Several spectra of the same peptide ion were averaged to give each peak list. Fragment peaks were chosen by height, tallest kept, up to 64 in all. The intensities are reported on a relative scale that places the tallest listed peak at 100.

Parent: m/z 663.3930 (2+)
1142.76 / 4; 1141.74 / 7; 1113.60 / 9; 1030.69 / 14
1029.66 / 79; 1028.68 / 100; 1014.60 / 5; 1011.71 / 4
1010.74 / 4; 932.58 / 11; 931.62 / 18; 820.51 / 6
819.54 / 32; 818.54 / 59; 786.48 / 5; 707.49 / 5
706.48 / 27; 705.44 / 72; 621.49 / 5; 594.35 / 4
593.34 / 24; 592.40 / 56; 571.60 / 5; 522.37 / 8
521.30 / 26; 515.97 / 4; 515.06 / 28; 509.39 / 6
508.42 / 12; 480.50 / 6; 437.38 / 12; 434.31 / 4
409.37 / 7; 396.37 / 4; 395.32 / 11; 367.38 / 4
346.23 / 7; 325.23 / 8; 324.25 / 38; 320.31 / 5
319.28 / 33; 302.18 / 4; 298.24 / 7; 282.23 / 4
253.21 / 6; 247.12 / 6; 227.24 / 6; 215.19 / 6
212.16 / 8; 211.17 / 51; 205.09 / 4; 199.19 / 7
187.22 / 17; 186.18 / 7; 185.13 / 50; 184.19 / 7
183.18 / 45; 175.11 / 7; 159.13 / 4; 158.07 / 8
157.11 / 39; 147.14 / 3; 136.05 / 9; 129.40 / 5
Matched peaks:
ion	m/z
y1	175.11
y3	319.28
y4	434.31
y5	521.30
y6	592.40
y7	705.44
y8	818.54
y9	931.62
y10	1028.68
y10 2+	515.06
y11	1141.74
y11 2+	571.60
b2	185.13
b3	298.24
b4	395.32
b5	508.42
b6	621.49
y2-NH3	215.19
y3-NH3	302.18
y10-H2O	1010.74
y10-NH3	1011.71
a4	367.38
a5	480.50
a2 or y1-H2O	157.11
b4 iso1	396.37
b5 iso1	509.39
y5 iso1	522.37
y6 iso1	593.34
y7 iso1	706.48
y8 iso1	819.54
y9 iso1	932.58
y10 iso1	1029.66
y11 iso1	1142.76
Call: ALLPLLLASDSGR, probability 99%
Modified residues: none | Calculated mass: 1324.7715 Da | Order not fixed by the main ion series: A1-L2, S11-G12

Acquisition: The sample derives from Zea mays. Frag. method: HCD. Fragments were measured at unit resolution, so match them within 0.5 m/z.